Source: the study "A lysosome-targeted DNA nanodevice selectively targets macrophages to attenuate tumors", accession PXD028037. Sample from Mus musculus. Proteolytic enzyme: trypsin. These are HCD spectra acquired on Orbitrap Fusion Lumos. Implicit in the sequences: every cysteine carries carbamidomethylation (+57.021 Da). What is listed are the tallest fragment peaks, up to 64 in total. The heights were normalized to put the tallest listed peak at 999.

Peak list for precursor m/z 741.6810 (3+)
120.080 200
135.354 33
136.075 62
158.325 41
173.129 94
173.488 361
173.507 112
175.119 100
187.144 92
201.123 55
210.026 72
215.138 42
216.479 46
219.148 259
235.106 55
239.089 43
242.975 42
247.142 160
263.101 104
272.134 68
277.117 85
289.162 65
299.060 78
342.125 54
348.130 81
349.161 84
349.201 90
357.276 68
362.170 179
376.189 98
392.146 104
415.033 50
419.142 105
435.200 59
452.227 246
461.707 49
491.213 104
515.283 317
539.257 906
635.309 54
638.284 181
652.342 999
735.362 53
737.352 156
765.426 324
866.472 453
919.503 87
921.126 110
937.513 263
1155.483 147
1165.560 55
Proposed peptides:
1. VFDFEVSSEDMATLLSYNR (0.99)
Error: +0.5 ppm
Matched intensity: 77%
Source protein: Aldo-keto reductase family 1 member B1 (Akr1b1, P45376)
Labelled peaks: 652.342 = y5+, 539.257 = y4+, 866.472 = y7+, 765.426 = y6+, 937.513 = y8+, 219.148 = a2+, 452.227 = y3+, 120.080 = Imm-F, 638.284 = b5+, 362.170 = b3+, 247.142 = b2+, 737.352 = b6+, 1155.483 = b10+, 419.142 = SSED internal, 263.101 = FD internal, 392.146 = DFE internal, 491.213 = DFEV internal, 175.119 = y1+, 376.189 = FEV internal, 173.129 = LS-CO internal, 187.144 = TL-CO internal, 919.503 = y8-H2O+, 277.117 = FE internal, 272.134 = y2-NH3+, 289.162 = y2+, 136.075 = Imm-Y, 435.200 = y3-NH3+, 201.123 = LS internal, 235.106 = FD-CO internal, 1165.560 = y10-H2O+, 635.309 = y5-NH3+, 215.138 = TL internal